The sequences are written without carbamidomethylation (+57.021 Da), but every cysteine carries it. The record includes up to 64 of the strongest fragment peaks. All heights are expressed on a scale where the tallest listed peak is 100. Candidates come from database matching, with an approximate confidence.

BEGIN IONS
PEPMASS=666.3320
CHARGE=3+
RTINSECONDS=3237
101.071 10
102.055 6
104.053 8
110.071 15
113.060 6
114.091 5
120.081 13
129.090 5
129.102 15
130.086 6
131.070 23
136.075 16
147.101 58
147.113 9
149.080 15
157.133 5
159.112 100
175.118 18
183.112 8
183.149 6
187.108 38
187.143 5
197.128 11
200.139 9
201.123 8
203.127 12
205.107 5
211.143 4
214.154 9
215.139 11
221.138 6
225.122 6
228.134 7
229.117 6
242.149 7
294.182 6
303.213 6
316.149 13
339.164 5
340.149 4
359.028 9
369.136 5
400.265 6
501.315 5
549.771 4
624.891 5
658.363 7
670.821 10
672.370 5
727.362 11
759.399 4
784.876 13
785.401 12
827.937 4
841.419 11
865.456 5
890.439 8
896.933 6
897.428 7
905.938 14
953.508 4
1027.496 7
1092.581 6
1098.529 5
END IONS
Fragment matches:
y1 +R	175.118
y2 +K	303.213
y3 +P	400.265
y4 +T	501.315
y6 +EE	759.399
y7 +M	890.439
y8 +H	1027.496
y9 +A	1098.529
y9^2+	549.771
y11^2+ +NQ	670.821
y12^2+ +L	727.362
y13^2+ +D	784.876
y14^2+ +L	841.419
y15^2+ +E	905.938
b2 +SV	187.108
b3 +E	316.149
y15-18^2+	896.933
y15-17^2+	897.428
a2	159.112
int LN-28	200.139
int VE-28	201.123
int LN	228.134
int VE	229.117
Imm-Q	101.071
Imm-E	102.055
Imm-M	104.053
Imm-H	110.071
Call: SVELDLNQAHMEETPKR
Est. probability: 99%
Chemical formula: C83H137N25O30S
Monoisotopic mass: 1995.9684 Da
Error: +2.9 ppm
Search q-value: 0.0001
Protein match: Maternal embryonic leucine zipper kinase (MELK, Q14680)
Taxon: Homo sapiens
Neutral mass: 1995.974 Da
Order not shown by the fragments: S1-V2, N7-Q8

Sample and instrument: Species of origin: Homo sapiens. Conditions of this sample: strain: HEK293T; material: cell lysate; extract: anti-FLAG immunoprecipitate, 3×FLAG peptide eluate; time: 48 h after transfection. The digesting enzyme was trypsin. MS2 spectra: HCD, acquired on Q Exactive HF.